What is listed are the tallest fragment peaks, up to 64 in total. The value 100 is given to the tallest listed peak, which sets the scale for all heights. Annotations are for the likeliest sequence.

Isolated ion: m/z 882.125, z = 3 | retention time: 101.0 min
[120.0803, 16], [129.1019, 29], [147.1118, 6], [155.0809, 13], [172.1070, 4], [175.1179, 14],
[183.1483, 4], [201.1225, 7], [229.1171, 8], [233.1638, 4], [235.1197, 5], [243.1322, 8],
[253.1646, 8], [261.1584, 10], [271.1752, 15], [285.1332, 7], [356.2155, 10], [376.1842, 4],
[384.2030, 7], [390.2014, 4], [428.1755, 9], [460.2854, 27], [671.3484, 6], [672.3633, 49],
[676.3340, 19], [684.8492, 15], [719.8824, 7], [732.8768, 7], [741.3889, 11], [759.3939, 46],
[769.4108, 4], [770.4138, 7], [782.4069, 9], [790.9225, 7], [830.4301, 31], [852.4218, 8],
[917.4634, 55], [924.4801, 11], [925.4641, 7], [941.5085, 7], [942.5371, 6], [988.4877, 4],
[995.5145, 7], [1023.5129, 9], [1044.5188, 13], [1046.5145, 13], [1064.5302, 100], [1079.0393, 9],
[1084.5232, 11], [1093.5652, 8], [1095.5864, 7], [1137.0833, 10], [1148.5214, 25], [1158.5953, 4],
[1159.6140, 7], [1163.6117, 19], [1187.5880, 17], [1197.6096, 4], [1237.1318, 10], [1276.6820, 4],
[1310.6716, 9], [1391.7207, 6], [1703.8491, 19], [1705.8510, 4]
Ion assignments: 175.1179 -> y1 +R; 460.2854 -> y4 +ATI; 672.3633 -> y6 +PD; 759.3939 -> y7 +S; 830.4301 -> y8 +A; 917.4634 -> y9 +S; 1064.5302 -> y10 +F; 1163.6117 -> y11 +V; 1276.6820 -> y12 +L; 1391.7207 -> y13 +D; 1703.8491 -> y16 +PSQ; 852.4218 -> y16++; 1093.5652 -> y20++; 1137.0833 -> y21++ +S; 1187.5880 -> y22++ +T; 1237.1318 -> y23++ +V; 172.1070 -> b1 +[+43.0058]-K; 271.1752 -> b2 +V; 941.5085 -> b8; 684.8492 -> b12++; 741.3889 -> b13++ +L; 790.9225 -> b14++ +V; 1046.5145 -> y10-H2O; 253.1646 -> b2-H2O; 924.4801 -> b8-NH3; 676.3340 -> b12-NH3++; 732.8768 -> b13-NH3++; 782.4069 -> b14-NH3++; 1084.5232 -> b20-NH3++; 201.1225 -> int(VT); 229.1171 -> int(DL); 235.1197 -> int(HP); 285.1332 -> int(FH); 384.2030 -> int(VFH); 428.1755 -> int(PSQD); 120.0803 -> imm F
Assignment: [+43.0058]-KVTSVVFHPSQDLVFSASPDATIR 99%
Modifications: carbamylation on the N-terminus
Backbone bonds with an ion: 15 of 23
Neutral mass: 2643.353 Da

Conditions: In terms of species, the sample is from Homo sapiens. Conditions of this sample: run type: fraction series; strain: HEK293; material: cells; dose: 1 mg peptide; fraction: 03. The peptides result from digestion with trypsin. Precursors were fragmented using HCD.